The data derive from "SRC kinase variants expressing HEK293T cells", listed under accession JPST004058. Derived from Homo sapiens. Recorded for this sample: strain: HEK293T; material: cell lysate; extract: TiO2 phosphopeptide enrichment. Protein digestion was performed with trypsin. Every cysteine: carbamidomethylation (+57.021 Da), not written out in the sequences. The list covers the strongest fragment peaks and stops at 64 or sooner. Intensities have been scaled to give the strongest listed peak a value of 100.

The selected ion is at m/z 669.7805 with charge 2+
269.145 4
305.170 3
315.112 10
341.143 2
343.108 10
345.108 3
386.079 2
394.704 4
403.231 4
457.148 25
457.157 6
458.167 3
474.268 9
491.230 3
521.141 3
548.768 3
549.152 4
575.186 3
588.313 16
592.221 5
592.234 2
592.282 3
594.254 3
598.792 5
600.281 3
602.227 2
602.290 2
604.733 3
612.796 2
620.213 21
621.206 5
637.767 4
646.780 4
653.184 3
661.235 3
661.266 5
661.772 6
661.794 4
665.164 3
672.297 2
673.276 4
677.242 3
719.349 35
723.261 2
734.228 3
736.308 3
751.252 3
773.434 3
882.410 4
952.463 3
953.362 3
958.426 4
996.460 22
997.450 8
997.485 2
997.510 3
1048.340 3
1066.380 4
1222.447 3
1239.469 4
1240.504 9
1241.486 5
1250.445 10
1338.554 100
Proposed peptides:
1. VY[Phospho]NYMNAVER, probability 0.99
Elemental formula: C55H84N15O20PS; Explained intensity: 63%; Bond coverage: 6 of 9; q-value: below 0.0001; Source protein: Cytospin-A (SPECC1L, Q69YQ0); Precursor neutral mass: 1337.546 Da; Residues whose order the peaks leave open: V1-Y2, V8-R10
Peaks accounted for: 315.112 (a2), 343.108 (b2), 403.231 (y3), 457.148 (b3), 474.268 (y4), 521.141 (internal Y[Phospho]NY), 588.313 (y5), 592.221 (a4), 620.213 (b4), 661.266 (precursor-NH3²⁺), 661.772 (precursor-NH3²⁺ 13C), 719.349 (y6), 723.261 (a5), 734.228 (b5-NH3), 751.252 (b5), 882.410 (y7), 996.460 (y8), 1338.554 (precursor)